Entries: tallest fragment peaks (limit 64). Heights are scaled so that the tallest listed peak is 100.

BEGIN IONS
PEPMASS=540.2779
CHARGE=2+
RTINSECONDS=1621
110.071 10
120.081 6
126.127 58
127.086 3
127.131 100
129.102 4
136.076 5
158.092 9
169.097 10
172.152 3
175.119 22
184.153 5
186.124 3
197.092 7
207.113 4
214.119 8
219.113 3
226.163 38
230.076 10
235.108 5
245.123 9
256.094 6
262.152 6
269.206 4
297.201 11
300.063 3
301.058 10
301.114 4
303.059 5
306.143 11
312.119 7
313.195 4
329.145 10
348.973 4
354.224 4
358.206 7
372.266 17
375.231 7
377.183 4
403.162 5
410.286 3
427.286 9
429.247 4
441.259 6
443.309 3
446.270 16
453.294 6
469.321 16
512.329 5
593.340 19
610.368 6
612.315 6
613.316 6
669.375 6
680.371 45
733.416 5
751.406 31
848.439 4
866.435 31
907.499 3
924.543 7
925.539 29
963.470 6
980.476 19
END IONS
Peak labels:
immonium F 120.081
y1-NH3 158.092
y1 175.119
a2 186.124
b2-NH3 197.092
b2 214.119
y2-NH3 245.123
y2 262.152
int(NDA) 301.114
int(ASF) 306.143
b3-NH3 312.119
b3 329.145
y3-NH3 358.206
y3 375.231
int(ASFA) 377.183
y4-NH3 429.247
y4 446.270
y5 593.340
y6 680.371
y7 751.406
y8 866.435
y9 980.476
Peptide: VNDASFALSR (confident)
Molecular formula: C46H74N14O16
Calculated monoisotopic mass: 1078.5407 Da
Intensity explained: 38%
Backbone bonds with an ion: 9 of 9
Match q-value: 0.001
Taxon: Actinosynnema pretiosum
Observed mass: 1078.541 Da
Order not fixed by the main ion series: none

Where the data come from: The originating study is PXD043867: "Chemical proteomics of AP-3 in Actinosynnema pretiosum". The specimen is from Actinosynnema pretiosum. Conditions of this sample: strain: ATCC 31280; material: mycelium cell lysate; genotype: wild type; extract: photoaffinity probe pull-down, streptavidin enrichment; tmt mix: dead-YNE control probe (126) and QG-YNE AP-3 probe (127). Cleaved with trypsin. The mass spectrometer used was Orbitrap Fusion Lumos, with HCD as the fragmentation method.